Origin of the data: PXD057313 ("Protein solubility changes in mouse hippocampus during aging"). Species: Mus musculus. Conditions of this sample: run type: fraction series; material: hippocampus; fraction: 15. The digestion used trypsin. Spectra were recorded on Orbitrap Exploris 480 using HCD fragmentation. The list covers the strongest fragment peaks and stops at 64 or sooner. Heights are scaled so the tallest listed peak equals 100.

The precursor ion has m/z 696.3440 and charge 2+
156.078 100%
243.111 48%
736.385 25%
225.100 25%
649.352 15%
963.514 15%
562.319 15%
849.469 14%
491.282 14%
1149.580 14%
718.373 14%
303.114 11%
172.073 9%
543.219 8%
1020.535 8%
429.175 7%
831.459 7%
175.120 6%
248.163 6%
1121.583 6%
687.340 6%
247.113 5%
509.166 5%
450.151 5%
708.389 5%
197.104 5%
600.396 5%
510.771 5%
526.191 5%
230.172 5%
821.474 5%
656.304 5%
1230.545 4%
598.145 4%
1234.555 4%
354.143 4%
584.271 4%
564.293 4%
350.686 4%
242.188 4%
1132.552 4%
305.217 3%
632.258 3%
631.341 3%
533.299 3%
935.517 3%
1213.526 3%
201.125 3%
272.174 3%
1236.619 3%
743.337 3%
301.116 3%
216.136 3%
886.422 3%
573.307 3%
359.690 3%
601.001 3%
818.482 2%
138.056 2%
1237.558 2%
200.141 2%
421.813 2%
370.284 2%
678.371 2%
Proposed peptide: (+304.21)-GEASSLNGESH (0.99)
Mods: a TMTpro tag on the N-terminus; Formula: C50[13C]7H91N15[15N]2O23; Theoretical neutral mass: 1390.6649 Da; Explained intensity: 76%; Bonds covered: 9 of 10; Organism: Mus musculus; Measured neutral mass: 1390.673 Da
Peak annotations: 156.078 y1, 243.111 y2, 429.175 y4, 543.219 y5, 656.304 y6, 743.337 y7, 491.282 b2, 562.319 b3, 649.352 b4, 736.385 b5, 849.469 b6, 963.514 b7, 1020.535 b8, 1149.580 b9, 1236.619 b10, 225.100 y2-18, 354.143 y3-18, 526.191 y5-17, 631.341 b4-18, 718.373 b5-18, 831.459 b6-18, 1132.552 b9-17, 708.389 a5, 821.474 a6, 935.517 a7, 1121.583 a9, 687.340 precursor-18^2+, 172.073 int. NG, 201.125 int. SL, 301.116 int. NGE, 305.217 intact tag